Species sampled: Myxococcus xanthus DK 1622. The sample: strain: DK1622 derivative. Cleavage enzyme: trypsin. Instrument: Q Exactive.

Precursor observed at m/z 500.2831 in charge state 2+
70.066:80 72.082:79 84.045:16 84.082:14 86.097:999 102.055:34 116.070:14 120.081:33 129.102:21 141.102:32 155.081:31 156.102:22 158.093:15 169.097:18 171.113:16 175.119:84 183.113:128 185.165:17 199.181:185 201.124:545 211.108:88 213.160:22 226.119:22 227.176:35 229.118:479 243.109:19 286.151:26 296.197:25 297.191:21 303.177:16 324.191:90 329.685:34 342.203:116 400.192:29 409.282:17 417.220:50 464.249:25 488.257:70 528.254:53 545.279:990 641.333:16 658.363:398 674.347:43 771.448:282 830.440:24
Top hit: EVLIGANQR [almost certain]
Modified residues: none
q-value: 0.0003
Species: Myxococcus xanthus
Order taken from the database: E1-V2
Interpreted peaks: L/I immonium (86.10), y_5 (545.28), a_2 (201.12), b_2 (229.12), y_6 (658.36), y_7 (771.45), int. LI-CO (199.18), b_3 (342.20), b_3-H2O (324.19), b_2-H2O (211.11), y_1 (175.12), V immonium (72.08), y_4 (488.26), y_5-NH3 (528.25), y_3 (417.22), int. LI (227.18), y_6 2+ (329.69), a_1 (102.06), y_3-NH3 (400.19), y_2-NH3 (286.15), int. VL (213.16), int. NQ (243.11), int. VL-CO (185.17), E-H2O immonium (84.05), y_2 (303.18), int. IG (171.11), y_6-NH3 (641.33), y_1-NH3 (158.09)